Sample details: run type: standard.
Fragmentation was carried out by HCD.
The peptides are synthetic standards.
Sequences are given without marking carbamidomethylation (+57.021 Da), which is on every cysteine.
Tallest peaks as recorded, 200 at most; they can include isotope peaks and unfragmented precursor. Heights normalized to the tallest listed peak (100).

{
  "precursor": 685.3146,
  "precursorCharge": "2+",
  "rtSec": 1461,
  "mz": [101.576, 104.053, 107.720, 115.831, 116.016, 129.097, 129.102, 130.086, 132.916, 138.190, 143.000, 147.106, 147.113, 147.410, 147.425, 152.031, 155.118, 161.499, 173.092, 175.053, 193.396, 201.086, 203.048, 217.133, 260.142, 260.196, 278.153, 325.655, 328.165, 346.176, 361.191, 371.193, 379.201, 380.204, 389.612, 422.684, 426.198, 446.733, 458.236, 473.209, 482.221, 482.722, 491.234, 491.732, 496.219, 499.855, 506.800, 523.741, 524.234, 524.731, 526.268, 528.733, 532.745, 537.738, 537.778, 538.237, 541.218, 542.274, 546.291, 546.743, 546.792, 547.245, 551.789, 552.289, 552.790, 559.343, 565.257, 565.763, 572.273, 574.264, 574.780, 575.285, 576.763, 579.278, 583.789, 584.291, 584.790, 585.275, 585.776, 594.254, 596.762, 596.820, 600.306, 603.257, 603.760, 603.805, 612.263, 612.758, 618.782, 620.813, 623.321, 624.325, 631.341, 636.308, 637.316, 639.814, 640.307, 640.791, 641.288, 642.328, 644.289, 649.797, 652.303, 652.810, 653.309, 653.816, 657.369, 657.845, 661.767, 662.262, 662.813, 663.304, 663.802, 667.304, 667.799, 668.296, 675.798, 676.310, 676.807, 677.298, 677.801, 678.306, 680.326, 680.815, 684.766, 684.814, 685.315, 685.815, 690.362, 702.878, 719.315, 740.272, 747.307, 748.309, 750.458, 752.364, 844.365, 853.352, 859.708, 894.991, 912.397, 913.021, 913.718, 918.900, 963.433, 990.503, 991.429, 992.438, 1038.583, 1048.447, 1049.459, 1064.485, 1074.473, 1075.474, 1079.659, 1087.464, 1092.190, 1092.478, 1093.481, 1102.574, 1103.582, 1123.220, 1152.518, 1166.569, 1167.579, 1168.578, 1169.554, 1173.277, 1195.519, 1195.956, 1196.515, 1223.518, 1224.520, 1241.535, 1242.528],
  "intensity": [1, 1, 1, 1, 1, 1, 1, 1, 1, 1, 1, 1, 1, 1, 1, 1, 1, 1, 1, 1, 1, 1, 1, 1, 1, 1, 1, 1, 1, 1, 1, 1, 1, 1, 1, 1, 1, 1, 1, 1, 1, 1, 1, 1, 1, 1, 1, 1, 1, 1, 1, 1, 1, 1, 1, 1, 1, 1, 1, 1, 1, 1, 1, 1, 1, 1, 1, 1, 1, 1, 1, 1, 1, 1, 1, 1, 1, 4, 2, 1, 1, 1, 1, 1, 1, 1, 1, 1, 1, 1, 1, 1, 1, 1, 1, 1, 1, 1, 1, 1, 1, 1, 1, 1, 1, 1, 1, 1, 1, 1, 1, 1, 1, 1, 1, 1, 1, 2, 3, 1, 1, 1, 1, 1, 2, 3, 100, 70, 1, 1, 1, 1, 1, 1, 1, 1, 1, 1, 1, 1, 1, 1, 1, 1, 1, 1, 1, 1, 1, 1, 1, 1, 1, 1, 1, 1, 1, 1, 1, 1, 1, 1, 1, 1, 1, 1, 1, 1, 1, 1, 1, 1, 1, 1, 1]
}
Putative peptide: AETRCEPFTMK, almost certain, 99%
Modifications: only the fixed ones
Molecular formula: C57H92N16O19S2
Monoisotopic mass: 1368.6166 Da
Explained intensity: 90%
Bond coverage: 9 of 10
Precursor neutral mass: 1368.615 Da
Order not shown by the fragments: T3-R4
Annotated peaks: 104.05 = Imm-M, 129.10 = y1-H2O, 130.09 = y1-NH3, 147.11 = y1, 173.09 = a2, 201.09 = b2, 260.14 = y2-H2O, 278.15 = y2, 328.17 = internal-PFT-H2O, 346.18 = internal-PFT, 361.19 = y3-H2O, 379.20 = y3, 380.20 = y3 M+1, 422.68 = b7 2+, 458.24 = b4, 496.22 = b8 2+, 526.27 = y4, 537.74 = b9-H2O 2+, 538.24 = b9-H2O 2+ M+1, 546.74 = b9 2+, 547.25 = b9 2+ M+1, 576.76 = y9-NH3 2+, 585.28 = y9 2+, 585.78 = y9 2+ M+1, 603.26 = b10-H2O 2+, 603.76 = b10-H2O 2+ M+1, 612.26 = b10 2+, 623.32 = y5, 624.33 = y5 M+1, 640.79 = y10-H2O 2+, 641.29 = y10-H2O 2+ M+1, 649.80 = y10 2+, 676.31 = prec-H2O 2+, 676.81 = prec-NH3 2+, 685.32 = prec 2+, 685.82 = prec 2+ M+1, 719.32 = a6, 747.31 = b6, 748.31 = b6 M+1, 752.36 = y6, 844.37 = b7, 912.40 = y7, 963.43 = a8, 991.43 = b8, 992.44 = b8 M+1, 1064.49 = a9, 1074.47 = b9-H2O, 1075.47 = b9-H2O M+1, 1092.48 = b9, 1093.48 = b9 M+1, 1152.52 = y9-NH3, 1169.55 = y9, 1195.52 = a10, 1196.52 = a10 M+1, 1223.52 = b10, 1224.52 = b10 M+1